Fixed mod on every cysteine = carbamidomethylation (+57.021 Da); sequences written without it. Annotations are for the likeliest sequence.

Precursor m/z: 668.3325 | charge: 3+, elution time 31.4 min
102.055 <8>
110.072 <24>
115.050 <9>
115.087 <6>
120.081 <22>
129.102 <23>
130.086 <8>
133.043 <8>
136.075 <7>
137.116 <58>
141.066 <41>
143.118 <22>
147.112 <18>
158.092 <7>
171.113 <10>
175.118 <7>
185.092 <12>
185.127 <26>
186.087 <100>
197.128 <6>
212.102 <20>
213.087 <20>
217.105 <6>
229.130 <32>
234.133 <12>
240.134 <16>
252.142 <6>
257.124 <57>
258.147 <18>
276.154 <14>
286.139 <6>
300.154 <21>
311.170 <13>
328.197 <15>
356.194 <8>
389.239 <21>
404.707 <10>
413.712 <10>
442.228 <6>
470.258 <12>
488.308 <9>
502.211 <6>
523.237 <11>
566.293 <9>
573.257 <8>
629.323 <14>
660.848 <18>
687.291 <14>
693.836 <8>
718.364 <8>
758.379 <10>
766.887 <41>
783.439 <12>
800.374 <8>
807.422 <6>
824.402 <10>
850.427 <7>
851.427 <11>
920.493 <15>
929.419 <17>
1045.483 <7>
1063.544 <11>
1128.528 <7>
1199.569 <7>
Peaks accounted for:
immonium E: 102.055
immonium H: 110.072
b(2): 115.050
y(1)-H2O: 129.102
y(1)-NH3: 130.086
internal AV-CO: 143.118
y(1): 147.112
a(3): 158.092
internal AV: 171.113
internal DP-CO: 185.092
b(3): 186.087
internal DP: 213.087
a(4): 229.130
b(4): 257.124
y(2)-H2O: 258.147
y(2): 276.154
internal AVD: 286.139
a(5): 328.197
b(5): 356.194
y(3): 389.239
y(4): 488.308
y(12)²⁺: 660.848
y(13)²⁺: 718.364
y(14)-NH3²⁺: 758.379
y(14)²⁺: 766.887
y(7): 783.439
y(15)²⁺: 824.402
y(8): 920.493
y(9): 1063.544
Peptide candidates: {"GGAAVDPDSGLE(me)HSAHVLEK": "90%"}
Modifications: methylation on E12
Explained intensity: 56%
Organism: Homo sapiens
Measured neutral mass: 2001.976 Da

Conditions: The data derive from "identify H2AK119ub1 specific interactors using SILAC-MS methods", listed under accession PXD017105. The sample was prepared from Homo sapiens. Recorded for this sample: strain: HEK293T; material: nuclear extract pull-down; extract: mononucleosome pull-down, in-gel digest; bait: H2AK119ub1 mononucleosome and unmodified H2A mononucleosome mixed. The peptides result from digestion with trypsin. Acquisition details: instrument Q Exactive, fragmentation HCD.